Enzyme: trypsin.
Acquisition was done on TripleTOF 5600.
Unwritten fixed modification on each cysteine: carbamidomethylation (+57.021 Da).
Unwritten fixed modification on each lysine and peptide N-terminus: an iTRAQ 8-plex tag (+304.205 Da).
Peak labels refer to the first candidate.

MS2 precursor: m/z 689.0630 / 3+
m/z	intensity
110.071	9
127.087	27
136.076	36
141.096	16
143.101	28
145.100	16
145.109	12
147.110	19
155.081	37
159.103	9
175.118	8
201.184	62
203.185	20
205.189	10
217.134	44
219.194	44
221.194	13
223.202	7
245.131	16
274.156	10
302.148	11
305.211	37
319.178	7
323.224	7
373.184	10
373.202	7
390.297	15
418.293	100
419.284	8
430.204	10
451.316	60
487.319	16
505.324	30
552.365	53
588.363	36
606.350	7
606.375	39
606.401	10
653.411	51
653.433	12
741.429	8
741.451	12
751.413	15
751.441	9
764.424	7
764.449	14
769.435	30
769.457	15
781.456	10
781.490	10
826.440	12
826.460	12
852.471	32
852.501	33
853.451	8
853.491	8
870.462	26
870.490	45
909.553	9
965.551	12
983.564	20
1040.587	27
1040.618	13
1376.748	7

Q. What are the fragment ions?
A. b1 at 418.293; y1 at 451.316; y2 at 552.365; y3 at 653.411; b5 at 870.490; b3 at 606.375; tag ion at 305.211; GP internal at 155.081; b3-H2O at 588.363; immonium Y at 136.076; b5-H2O at 852.471; b4 at 769.435; b2 at 505.324; GP-CO internal at 127.087; b7 at 1040.587; b6 at 983.564; b2-H2O at 487.319; a1 at 390.297; y4-NH3 at 764.449; b6-H2O at 965.551; GPF internal at 302.148; y4 at 781.456; GPFQ internal at 430.204; PFQ internal at 373.184

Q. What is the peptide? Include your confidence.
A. ISTYTIGPFQTTK, 99%

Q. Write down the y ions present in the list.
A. y1, y2, y3 and y4.